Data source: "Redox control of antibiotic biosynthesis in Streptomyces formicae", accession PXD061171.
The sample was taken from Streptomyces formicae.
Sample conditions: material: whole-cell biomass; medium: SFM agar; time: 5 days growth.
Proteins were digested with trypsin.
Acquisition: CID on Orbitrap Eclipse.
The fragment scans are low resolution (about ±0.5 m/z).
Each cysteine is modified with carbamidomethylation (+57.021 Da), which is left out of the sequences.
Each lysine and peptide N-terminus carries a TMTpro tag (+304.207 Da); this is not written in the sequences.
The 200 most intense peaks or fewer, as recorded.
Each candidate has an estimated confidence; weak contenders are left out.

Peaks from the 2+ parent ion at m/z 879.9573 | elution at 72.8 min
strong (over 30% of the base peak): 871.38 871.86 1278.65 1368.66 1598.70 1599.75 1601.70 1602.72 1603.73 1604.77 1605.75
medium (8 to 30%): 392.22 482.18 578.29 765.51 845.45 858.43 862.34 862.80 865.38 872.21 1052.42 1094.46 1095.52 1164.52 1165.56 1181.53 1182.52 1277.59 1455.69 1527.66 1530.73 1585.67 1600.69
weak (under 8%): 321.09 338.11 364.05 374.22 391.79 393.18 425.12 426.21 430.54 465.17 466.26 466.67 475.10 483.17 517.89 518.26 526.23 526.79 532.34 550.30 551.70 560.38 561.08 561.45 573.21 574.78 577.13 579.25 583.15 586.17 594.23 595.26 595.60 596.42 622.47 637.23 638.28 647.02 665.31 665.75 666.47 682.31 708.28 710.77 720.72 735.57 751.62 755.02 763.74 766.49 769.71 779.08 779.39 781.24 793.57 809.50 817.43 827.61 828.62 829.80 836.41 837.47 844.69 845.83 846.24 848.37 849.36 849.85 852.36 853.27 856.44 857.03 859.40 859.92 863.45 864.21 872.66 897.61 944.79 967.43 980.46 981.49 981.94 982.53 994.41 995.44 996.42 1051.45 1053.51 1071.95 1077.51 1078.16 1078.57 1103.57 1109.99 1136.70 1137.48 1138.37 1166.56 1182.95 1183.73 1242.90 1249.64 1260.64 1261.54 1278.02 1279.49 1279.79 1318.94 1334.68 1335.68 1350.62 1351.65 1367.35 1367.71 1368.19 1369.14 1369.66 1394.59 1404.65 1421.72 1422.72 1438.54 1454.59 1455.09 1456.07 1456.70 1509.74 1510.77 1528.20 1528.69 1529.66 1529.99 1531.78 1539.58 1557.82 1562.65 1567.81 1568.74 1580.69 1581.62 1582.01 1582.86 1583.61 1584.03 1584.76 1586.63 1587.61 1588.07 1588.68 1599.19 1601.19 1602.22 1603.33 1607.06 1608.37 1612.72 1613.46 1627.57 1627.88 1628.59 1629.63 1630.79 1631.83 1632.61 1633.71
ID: SWSNTNGLLGSYR
Confidence in the match: probable, 90%
Molecular formula: C71[13C]7H120N20[15N]2O24
Matched intensity: 22%
Bonds covered: 11 of 12
Protein match: D-alanyl-D-alanine carboxypeptidase (KY5_4136c, A0A291QCF1)
Protein positions: 229-241
Observed mass: 1757.900 Da
Specificity: one end was not made by the enzyme
Order not shown by the fragments: T5-N6
Identified fragments: 338.11: y2, 425.12: y3, 482.18: y4, 595.26: y5, 708.28: y6, 765.51: y7, 980.46: y9, 1094.46: y10, 1181.53: y11, 1367.71: y12, 392.22: b1, 578.29: b2, 665.31: b3, 779.39: b4, 994.41: b6, 1051.45: b7, 1164.52: b8, 1277.59: b9, 1334.68: b10, 1584.76: b12, 465.17: y4-NH3, 862.34: b5-H2O, 1260.64: b9-NH3, 1567.81: b12-NH3, 550.30: a2, 852.36: a5, 871.38: p-H2O 2+, 871.86: p-NH3 2+, 393.18: b1 iso1, 466.26: y4-NH3 iso1, 483.17: y4 iso1, 1095.52: y10 iso1, 1261.54: b9-NH3 iso1, 1568.74: b12-NH3 iso1